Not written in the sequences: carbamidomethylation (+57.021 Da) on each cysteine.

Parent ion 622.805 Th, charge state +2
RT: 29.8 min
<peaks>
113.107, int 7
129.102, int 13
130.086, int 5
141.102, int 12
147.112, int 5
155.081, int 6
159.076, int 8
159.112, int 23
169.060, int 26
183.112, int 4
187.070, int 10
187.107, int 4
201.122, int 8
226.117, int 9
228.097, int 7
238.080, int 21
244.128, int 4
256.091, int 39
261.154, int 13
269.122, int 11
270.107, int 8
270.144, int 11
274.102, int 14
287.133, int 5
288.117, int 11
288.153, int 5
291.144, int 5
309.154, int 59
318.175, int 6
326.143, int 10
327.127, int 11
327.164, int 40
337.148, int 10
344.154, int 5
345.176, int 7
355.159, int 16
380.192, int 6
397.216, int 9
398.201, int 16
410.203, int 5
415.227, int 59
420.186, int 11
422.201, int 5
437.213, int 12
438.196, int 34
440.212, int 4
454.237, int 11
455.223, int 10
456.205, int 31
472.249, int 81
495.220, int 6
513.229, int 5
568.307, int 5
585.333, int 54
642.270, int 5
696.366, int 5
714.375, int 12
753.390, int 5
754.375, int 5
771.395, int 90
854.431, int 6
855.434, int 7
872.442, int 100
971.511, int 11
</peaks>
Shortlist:
#1 EGSVTGELGPGNK | almost certain
PTMs: none
Elemental formula: C51H85N15O21
Bond coverage: 11 of 12
Taxon: Homo sapiens
Peak labels:
<peaks>
113.107, int 7 unassigned
129.102, int 13 y1-H2O
130.086, int 5 y1-NH3
141.102, int 12 unassigned
147.112, int 5 y1
155.081, int 6 int GP
159.076, int 8 a2
159.112, int 23 int SV-CO
169.060, int 26 b2-H2O
183.112, int 4 int VT-H2O
187.070, int 10 b2
187.107, int 4 int SV
201.122, int 8 int VT
226.117, int 9 unassigned
228.097, int 7 unassigned
238.080, int 21 unassigned
244.128, int 4 y2-NH3
256.091, int 39 b3-H2O
261.154, int 13 y2
269.122, int 11 int PGN
270.107, int 8 int TGE-H2O
270.144, int 11 int SVT-H2O
274.102, int 14 b3
287.133, int 5 unassigned
288.117, int 11 int TGE
288.153, int 5 int SVT
291.144, int 5 unassigned
309.154, int 59 unassigned
318.175, int 6 y3
326.143, int 10 int GPGN
327.127, int 11 unassigned
327.164, int 40 unassigned
337.148, int 10 unassigned
344.154, int 5 unassigned
345.176, int 7 int GSVT
355.159, int 16 b4-H2O
380.192, int 6 unassigned
397.216, int 9 y4-H2O
398.201, int 16 y4-NH3
410.203, int 5 unassigned
415.227, int 59 y4
420.186, int 11 unassigned
422.201, int 5 unassigned
437.213, int 12 unassigned
438.196, int 34 unassigned
440.212, int 4 unassigned
454.237, int 11 unassigned
455.223, int 10 y5-NH3
456.205, int 31 b5-H2O
472.249, int 81 y5
495.220, int 6 unassigned
513.229, int 5 b6-H2O
568.307, int 5 y6-NH3
585.333, int 54 y6
642.270, int 5 b7-H2O
696.366, int 5 y7-H2O
714.375, int 12 y7
753.390, int 5 y8-H2O
754.375, int 5 y8-NH3
771.395, int 90 y8
854.431, int 6 y9-H2O
855.434, int 7 unassigned
872.442, int 100 y9
971.511, int 11 y10
</peaks>

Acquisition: The sample was prepared from Homo sapiens. Peptides were fragmented with HCD.